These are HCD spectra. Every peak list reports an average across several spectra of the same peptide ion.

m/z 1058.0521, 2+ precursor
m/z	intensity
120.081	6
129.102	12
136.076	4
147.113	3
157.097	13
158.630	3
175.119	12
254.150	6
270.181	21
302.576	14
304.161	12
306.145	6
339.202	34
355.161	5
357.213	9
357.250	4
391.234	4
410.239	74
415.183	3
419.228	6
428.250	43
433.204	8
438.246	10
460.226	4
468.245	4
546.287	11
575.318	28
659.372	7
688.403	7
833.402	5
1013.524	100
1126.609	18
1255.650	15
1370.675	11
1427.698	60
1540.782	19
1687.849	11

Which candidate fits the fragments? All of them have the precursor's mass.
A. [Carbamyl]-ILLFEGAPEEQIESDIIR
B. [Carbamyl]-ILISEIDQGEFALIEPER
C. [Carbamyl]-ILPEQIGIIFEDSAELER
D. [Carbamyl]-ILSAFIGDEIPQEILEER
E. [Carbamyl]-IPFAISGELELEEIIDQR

Final answer: D, [Carbamyl]-ILSAFIGDEIPQEILEER. Counting the matched b and y ions gives 5 for A, 4 for B, 5 for C, 18 for D and 3 for E.

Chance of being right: 0.99
Assignments:
ion	m/z
y1 +R	175.119
y2 +E	304.161
y3 +E	433.204
y4 +L	546.287
y5 +I	659.372
y8 +PQE	1013.524
y9 +I	1126.609
y10 +E	1255.650
y11 +D	1370.675
y12 +G	1427.698
y13 +I	1540.782
y14 +F	1687.849
b1 +[Carbamyl]-I	157.097
b2 +L	270.181
b3 +S	357.213
b4 +A	428.250
b5 +F	575.318
b6 +I	688.403
b3-H2O	339.202
b4-H2O	410.239
a1	129.102
SAF internal	306.145
PQE internal	355.161
IGDE internal	415.183
LSAF internal	419.228
EIPQ internal	468.245
imm. F	120.081